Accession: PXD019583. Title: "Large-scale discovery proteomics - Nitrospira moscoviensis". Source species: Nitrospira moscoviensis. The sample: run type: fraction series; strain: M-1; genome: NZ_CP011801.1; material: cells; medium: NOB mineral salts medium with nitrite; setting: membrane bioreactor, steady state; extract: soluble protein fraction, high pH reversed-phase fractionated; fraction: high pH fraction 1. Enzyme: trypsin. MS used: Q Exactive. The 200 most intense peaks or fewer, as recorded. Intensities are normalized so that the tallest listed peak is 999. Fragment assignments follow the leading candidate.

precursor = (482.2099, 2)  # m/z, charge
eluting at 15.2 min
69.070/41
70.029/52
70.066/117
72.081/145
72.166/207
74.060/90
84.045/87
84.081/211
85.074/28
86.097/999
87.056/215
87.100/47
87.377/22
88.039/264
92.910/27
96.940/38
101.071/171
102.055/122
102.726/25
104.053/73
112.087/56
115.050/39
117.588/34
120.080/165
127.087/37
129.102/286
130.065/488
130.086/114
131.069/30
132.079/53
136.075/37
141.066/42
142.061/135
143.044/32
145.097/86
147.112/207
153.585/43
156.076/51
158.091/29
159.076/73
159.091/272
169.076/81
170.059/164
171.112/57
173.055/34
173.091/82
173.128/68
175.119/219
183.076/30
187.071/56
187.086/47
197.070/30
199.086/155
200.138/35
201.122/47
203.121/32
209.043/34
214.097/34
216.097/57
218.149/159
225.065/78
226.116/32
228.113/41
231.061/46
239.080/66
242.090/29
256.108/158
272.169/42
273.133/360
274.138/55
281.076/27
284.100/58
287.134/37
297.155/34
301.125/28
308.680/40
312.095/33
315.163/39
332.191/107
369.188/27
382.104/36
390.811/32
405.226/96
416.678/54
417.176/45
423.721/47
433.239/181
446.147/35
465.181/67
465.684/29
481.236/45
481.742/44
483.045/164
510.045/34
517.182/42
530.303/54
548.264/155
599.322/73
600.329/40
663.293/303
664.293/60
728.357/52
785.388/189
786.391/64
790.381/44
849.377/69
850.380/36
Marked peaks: 147.11 (y1), 218.15 (y2), 332.19 (y3), 433.24 (y4), 548.26 (y5), 663.29 (y6), 849.38 (y7), 301.13 (b2), 129.10 (y1-H2O), 130.09 (y1-NH3), 200.14 (y2-H2O), 201.12 (y2-NH3), 315.16 (y3-NH3), 416.68 (y7-NH3^2+), 284.10 (b2-NH3), 87.06 (a1), 273.13 (a2), 287.13 (int(TNA)), 446.15 (int(DDTN)), 74.06 (imm(T)), 84.08 (imm(K-NH3)), 88.04 (imm(D)), 159.09 (imm(W)), 274.14 (a2 iso1), 417.18 (y7-NH3^2+ iso1), 664.29 (y6 iso1), 850.38 (y7 iso1)
Best match: NWDDTNAK (confidence 0.99)
Mods: none
Chemical formula: C40H58N12O16
Calculated monoisotopic mass: 962.4094 Da
Intensity explained: 35%
Bonds covered: 7 of 7
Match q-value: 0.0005
Protein: Uncharacterized protein (NITMOv2_2883, A0A0K2GEK4)
Position in protein: 78-85
Organism: Nitrospira moscoviensis
Observed mass: 962.405 Da